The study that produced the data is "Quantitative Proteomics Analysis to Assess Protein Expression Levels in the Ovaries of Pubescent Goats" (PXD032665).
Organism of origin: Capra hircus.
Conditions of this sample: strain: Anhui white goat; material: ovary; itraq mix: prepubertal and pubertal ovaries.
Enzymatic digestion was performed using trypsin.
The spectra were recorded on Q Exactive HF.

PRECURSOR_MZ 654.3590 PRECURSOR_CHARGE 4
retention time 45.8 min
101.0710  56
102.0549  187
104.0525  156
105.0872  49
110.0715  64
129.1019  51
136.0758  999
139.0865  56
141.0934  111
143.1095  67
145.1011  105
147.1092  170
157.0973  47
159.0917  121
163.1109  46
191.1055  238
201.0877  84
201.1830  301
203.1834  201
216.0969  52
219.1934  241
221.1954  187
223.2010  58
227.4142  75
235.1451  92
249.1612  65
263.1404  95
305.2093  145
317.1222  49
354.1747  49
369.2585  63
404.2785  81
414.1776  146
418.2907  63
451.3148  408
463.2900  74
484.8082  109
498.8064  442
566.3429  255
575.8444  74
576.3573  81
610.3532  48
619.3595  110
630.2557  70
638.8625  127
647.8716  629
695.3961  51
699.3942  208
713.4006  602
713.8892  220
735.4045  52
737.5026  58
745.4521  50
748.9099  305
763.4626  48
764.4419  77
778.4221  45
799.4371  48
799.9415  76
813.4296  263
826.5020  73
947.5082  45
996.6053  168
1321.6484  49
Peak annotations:
451.3148	y1+ +K[iTRAQ8plex]
566.3429	y2+ +D
826.5020	y4+ +LF
737.5026	b1+ +[iTRAQ8plex]-K[iTRAQ8plex]
369.2585	b1++
463.2900	b3++ +MG
996.6053	b4+ +A
498.8064	b4++
575.8444	b6++ +PG
619.3595	b7++ +S
647.8716	b8++ +G
748.9099	b10++ +MA
813.4296	b11++ +E
695.3961	y3-H2O+
610.3532	b7-H2O++
638.8625	b8-H2O++
201.0877	int. AE
102.0549	Imm-E
104.0525	Imm-M
136.0758	Imm-Y
305.2093	whole tag
Peptide: [iTRAQ8plex]-K[iTRAQ8plex]MGAPGSGMAEYLFDK[iTRAQ8plex]
Confidence: confident
Modified residues: an iTRAQ 8-plex tag on the N-terminus, an iTRAQ 8-plex tag on K1 and an iTRAQ 8-plex tag on K16 | Formula: C96[13C]21H188N27[15N]3O32S2 | Calculated mass: 2613.4063 Da | Observed mass: 2613.407 Da